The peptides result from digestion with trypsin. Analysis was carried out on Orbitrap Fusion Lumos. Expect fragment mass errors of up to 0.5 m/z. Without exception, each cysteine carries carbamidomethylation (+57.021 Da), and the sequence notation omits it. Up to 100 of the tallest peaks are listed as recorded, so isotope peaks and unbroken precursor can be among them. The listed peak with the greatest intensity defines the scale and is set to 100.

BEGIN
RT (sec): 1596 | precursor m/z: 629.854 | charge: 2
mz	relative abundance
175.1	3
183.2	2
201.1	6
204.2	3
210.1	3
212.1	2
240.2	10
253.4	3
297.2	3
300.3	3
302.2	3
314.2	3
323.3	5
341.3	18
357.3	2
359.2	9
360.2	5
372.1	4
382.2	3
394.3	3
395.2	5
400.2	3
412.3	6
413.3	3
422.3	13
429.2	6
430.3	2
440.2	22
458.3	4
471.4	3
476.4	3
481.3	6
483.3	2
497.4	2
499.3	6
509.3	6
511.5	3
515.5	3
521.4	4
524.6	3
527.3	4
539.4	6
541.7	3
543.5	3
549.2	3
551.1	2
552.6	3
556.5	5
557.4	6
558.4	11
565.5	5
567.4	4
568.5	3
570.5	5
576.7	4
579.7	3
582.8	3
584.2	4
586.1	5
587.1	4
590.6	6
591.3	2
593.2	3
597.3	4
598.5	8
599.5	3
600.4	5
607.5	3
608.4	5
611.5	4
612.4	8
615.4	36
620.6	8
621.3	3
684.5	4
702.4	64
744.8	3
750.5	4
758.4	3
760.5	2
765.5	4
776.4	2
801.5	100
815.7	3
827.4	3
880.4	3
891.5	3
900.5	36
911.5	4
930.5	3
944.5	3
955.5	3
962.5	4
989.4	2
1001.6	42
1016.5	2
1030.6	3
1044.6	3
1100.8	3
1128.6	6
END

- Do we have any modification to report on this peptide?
  Nope.

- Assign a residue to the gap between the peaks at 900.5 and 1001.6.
  The spacing comes out at 101.1. That corresponds to threonine (T), residue mass 101.0.

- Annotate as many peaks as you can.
  801.5: y9
702.4: y8
1001.6: y11
900.5: y10
615.4: y7
440.2: b5-H2O
341.3: b4-H2O
558.4: y6
240.2: b3-H2O
359.2: b4
598.5: y7-NH3
539.4: b6-H2O
557.4: b6
458.3: b5
597.3: y7-H2O
204.2: y2
599.5: y7-NH3 M+1

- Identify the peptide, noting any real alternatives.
  GTVTVVSGPTGVGK (prob. 0.99)